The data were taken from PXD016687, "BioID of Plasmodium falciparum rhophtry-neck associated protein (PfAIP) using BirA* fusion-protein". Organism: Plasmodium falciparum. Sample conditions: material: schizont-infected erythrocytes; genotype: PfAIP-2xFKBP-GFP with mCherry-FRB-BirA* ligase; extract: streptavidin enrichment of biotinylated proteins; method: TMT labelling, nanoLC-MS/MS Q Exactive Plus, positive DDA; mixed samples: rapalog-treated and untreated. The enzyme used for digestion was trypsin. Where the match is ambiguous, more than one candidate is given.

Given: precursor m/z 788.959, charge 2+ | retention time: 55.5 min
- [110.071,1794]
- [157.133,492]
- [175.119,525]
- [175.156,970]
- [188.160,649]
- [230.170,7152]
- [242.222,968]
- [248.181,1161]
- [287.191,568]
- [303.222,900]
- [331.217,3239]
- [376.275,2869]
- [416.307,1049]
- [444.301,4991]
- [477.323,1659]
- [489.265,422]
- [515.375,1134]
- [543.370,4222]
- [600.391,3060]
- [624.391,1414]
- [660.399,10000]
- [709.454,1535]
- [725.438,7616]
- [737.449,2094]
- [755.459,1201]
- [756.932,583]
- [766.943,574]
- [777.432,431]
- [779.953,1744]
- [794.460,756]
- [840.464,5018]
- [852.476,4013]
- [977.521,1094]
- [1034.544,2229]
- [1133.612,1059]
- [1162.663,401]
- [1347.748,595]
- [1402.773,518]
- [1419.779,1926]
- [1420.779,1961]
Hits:
- [TMT6plex]-TLVGHDTFTK[TMT6plex]	very strong
Intensity explained: 71%; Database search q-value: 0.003; From protein: Streptavidin (P22629); Position in protein: 147-156; Protein's organism: Streptomyces avidinii; Measured neutral mass: 1575.903 Da; Specificity: one end was not made by the enzyme; Order not fixed by the main ion series: none
Labelled peaks:
y1	376.275
y2	477.323
y3	624.391
y4	725.438
y5	840.464
y6	977.521
y6^2	489.265
y7	1034.544
y8	1133.612
b1	331.217
b2	444.301
b3	543.370
b4	600.391
b5	737.449
b6	852.476
a1	303.222
a2	416.307
a3	515.375
a5	709.454
prec-H2O^2	779.953
imm H	110.071
intact tag	230.170